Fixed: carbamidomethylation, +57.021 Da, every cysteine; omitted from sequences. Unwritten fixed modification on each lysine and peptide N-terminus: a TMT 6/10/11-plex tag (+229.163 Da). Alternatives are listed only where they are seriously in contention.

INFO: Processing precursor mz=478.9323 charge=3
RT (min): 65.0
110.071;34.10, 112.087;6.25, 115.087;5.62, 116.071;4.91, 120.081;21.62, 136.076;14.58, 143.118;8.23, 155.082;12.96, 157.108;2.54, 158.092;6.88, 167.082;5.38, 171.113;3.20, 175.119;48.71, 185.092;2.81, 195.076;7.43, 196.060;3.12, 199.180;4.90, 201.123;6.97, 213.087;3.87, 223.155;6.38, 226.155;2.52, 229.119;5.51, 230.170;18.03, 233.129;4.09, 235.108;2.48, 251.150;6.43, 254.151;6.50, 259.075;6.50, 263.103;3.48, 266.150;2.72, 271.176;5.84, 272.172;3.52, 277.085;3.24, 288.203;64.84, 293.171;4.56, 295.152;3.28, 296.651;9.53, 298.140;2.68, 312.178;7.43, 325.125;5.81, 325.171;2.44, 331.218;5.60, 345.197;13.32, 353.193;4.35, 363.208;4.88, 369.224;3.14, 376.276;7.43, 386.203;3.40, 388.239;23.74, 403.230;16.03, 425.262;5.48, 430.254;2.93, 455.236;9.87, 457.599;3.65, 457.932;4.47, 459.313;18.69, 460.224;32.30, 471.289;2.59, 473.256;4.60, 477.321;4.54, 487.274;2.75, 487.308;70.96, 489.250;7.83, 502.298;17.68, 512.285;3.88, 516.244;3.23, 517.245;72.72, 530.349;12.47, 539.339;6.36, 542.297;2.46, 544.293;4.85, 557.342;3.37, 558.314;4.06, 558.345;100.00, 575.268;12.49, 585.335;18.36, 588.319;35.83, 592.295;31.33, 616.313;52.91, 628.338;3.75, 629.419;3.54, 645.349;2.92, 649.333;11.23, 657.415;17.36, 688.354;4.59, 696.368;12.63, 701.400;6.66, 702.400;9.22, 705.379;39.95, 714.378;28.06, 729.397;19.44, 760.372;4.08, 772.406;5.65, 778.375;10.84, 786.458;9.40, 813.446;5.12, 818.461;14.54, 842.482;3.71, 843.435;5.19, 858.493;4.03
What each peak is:
mz,ion
175.119,y1
288.203,y2
403.230,y3
502.298,y4
649.333,y5
325.171,y5++
778.375,y6
331.218,b1
388.239,b2
487.308,b3
558.345,b4
657.415,b5
786.458,b6
157.108,y1-H2O
158.092,y1-NH3
271.176,y2-NH3
386.203,y3-NH3
585.335,y5-CH4SO
293.171,y5-CH4SO++
714.378,y6-CH4SO
760.372,y6-H2O
813.446,y7-CH4SO
459.313,a3
530.349,a4
629.419,a5
457.599,p-CH4SO+++
473.256,p-NH3+++
112.087,imm R-NH3
230.170,whole tag
457.932,p-CH4SO+++ iso1
Interpretation: TGVAVEM(ox)VDLR
Estimated probability: 99%
Runners-up: none found
Calculated monoisotopic mass: 1433.7751 Da | Precursor mass error: -0.0 ppm | Explained intensity: 44% | Cleavages seen: 10 of 10 | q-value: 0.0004 | Measured neutral mass: 1433.775 Da | Residues whose order the peaks leave open: none

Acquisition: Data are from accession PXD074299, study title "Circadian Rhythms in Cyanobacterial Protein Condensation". The specimen is from Synechococcus elongatus PCC 7942 = FACHB-805. The study asks how the circadian clock controls glycogen metabolism in the cyanobacterium Synechococcus elongatus PCC 7942, focusing on rhythmic condensation of glycogen synthase GlgA. Cells collected at dawn and dusk were separated into insoluble pellet and soluble supernatant fractions, and their proteomes were compared by TMT-labelled quantitative proteomics. Sample conditions: strain: PCC 7942; time: dawn; extract: soluble supernatant fraction. Digested with trypsin. Spectra from Orbitrap Fusion Lumos, fragmentation method HCD.